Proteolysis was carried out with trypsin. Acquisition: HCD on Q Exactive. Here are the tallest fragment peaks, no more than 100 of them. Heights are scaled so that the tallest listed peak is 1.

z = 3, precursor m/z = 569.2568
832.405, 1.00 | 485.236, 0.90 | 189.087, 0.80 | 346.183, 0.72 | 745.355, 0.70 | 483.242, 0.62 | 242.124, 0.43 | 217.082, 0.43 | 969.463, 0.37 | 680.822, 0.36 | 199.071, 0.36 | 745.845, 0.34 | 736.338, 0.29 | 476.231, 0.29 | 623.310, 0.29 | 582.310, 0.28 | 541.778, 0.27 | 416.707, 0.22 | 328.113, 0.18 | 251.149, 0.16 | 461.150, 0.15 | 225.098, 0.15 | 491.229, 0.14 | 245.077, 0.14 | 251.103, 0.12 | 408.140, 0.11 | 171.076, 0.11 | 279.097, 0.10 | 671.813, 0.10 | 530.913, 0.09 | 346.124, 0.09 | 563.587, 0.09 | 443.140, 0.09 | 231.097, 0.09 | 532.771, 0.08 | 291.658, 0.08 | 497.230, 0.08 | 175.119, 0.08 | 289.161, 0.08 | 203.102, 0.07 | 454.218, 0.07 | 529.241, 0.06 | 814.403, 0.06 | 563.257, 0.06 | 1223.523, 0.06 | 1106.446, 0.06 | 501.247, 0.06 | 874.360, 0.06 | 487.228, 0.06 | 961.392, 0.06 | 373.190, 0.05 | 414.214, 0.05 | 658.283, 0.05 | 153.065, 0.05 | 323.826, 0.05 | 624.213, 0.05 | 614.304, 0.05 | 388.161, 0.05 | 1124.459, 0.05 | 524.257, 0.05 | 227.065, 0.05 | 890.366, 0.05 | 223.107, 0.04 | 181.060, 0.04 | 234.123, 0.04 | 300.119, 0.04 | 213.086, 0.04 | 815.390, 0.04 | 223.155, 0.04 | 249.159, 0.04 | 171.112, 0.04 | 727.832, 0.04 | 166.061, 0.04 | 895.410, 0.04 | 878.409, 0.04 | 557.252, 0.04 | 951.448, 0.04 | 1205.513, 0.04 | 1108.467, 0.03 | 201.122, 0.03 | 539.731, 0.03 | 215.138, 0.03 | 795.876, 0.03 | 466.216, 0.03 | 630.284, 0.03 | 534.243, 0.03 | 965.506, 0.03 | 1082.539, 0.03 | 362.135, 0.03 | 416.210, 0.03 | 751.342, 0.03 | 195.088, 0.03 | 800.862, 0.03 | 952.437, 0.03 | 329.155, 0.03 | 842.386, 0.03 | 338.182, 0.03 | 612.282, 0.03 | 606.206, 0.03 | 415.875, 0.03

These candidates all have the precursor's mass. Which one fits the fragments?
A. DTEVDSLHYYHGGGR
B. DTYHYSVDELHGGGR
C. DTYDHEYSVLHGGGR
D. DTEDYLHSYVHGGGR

Choice D (DTEDYLHSYVHGGGR). b and y ion matches: 11 for A, 9 for B, 9 for C and 24 for D.

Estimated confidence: 0.99
Assignments: y1 = 175.12; a2 = 189.09; HG internal = 195.09; b2-H2O = 199.07; TE-CO internal = 203.10; TE-H2O internal = 213.09; b2 = 217.08; SY-CO internal = 223.11; LH-CO internal = 223.16; HS internal = 225.10; ED-H2O internal = 227.07; TE internal = 231.10; y5²⁺ = 242.12; ED internal = 245.08; SY internal = 251.10; LH internal = 251.15; DY internal = 279.10; y3 = 289.16; y6²⁺ = 291.66; b3-H2O = 328.11; y4-NH3 = 329.16; LHS internal = 338.18; b3 = 346.12; y4 = 346.18; y7²⁺ = 373.19; HSY internal = 388.16; EDY internal = 408.14; YLH internal = 414.21; y8²⁺ = 416.71; b4-H2O = 443.14; y12³⁺ = 454.22; b4 = 461.15; y5-NH3 = 466.22; y9-H2O²⁺ = 476.23; y5 = 483.24; y9²⁺ = 485.24; HSYV internal = 487.23; y13³⁺ = 497.23; YLHS internal = 501.25; DYLH internal = 529.24; y14³⁺ = 530.91; y10-H2O²⁺ = 532.77; y10²⁺ = 541.78; p-H2O³⁺ = 563.26; p-H2O³⁺ M+1 = 563.59; y6 = 582.31; b5-H2O = 606.21; y11-H2O²⁺ = 614.30; y11²⁺ = 623.31; b5 = 624.21; y12-H2O²⁺ = 671.81; y12²⁺ = 680.82; y13-H2O²⁺ = 736.34; y8 = 832.41; b7 = 874.36; y9-H2O = 951.45; y9-NH3 = 952.44; b8 = 961.39; y9 = 969.46; y10 = 1082.54; b9-H2O = 1106.45; b9 = 1124.46; b10-H2O = 1205.51; b10 = 1223.52